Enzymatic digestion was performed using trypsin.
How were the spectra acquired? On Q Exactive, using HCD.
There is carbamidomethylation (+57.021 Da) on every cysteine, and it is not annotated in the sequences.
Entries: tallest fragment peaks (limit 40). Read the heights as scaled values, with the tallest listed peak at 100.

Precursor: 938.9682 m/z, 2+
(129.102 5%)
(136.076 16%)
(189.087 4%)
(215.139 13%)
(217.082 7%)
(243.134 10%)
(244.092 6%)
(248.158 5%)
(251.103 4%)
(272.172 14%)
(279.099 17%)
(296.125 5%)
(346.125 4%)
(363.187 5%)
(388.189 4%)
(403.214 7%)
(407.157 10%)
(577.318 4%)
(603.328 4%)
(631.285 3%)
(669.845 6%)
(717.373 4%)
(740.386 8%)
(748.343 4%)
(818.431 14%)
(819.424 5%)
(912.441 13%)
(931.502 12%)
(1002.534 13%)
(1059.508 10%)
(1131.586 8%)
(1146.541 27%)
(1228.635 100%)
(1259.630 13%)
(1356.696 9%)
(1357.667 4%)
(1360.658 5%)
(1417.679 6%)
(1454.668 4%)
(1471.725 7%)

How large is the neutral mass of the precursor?
With 1.00728 as the proton mass, (m/z − 1.00728) × 2 = 1875.922 Da.

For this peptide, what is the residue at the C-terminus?
Arginine (R)

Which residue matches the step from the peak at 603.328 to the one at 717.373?
It works out to 114.045, which fits asparagine (N) (residue mass 114.043).

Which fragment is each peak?
y2 272.172
y3 403.214
y5 603.328
y6 717.373
y7 818.431
y8 931.502
y9 1002.534
y10 1131.586
y11 1228.635
y12 1356.696
y13 1471.725
b2 243.134
b9 1059.508
y12-18^2 669.845
b3-18 388.189
a2 215.139
internal DQ 244.092
internal YD-28 251.103
internal YD 279.099
internal YDQ 407.157
immonium Y 136.076

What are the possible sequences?
EIYDQPEALTNTVMPR
Conf.: highly likely
Apparently also in the isolation window: SEENGTLSFGDYTLDTK (2+), giving b2 217.082, b3 346.125, y3 363.187, y5 577.318, y6 740.386, y10 1146.541, y12 1360.658, y13 1417.679